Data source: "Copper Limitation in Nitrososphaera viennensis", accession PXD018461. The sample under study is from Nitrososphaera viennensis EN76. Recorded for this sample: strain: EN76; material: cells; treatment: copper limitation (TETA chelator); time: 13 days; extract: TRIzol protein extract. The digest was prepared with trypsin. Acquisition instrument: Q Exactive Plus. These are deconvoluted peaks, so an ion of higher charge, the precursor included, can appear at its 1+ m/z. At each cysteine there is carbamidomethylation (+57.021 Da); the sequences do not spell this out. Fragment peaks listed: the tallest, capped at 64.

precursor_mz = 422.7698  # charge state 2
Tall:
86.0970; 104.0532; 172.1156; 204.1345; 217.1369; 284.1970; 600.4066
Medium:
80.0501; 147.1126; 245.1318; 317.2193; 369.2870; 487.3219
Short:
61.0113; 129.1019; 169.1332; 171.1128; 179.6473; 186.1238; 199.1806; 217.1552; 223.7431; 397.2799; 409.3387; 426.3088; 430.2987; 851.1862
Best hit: IMLLGLGK
How sure: near certain
Calculated mass: 843.5252 Da
Precursor mass error: -0.2 ppm
Share of listed intensity explained: 86%
Backbone bonds with an ion: 5 of 7
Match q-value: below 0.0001
From protein: Probable cytosol aminopeptidase (pepA, A0A060HHF3)
Observed mass: 843.525 Da
Residues the ladder does not order: I1-M2, L4-G5
Annotation: 147.1126 is y(1) +K | 204.1345 is y(2) +G | 317.2193 is y(3) +L | 487.3219 is y(5) +LG | 600.4066 is y(6) +L | 245.1318 is b(2) +IM | 129.1019 is y(1)-H2O | 186.1238 is y(2)-H2O | 217.1369 is a(2) | 171.1128 is int LG | 284.1970 is int LLG | 397.2799 is int LLGL | 86.0970 is imm L/I | 104.0532 is imm M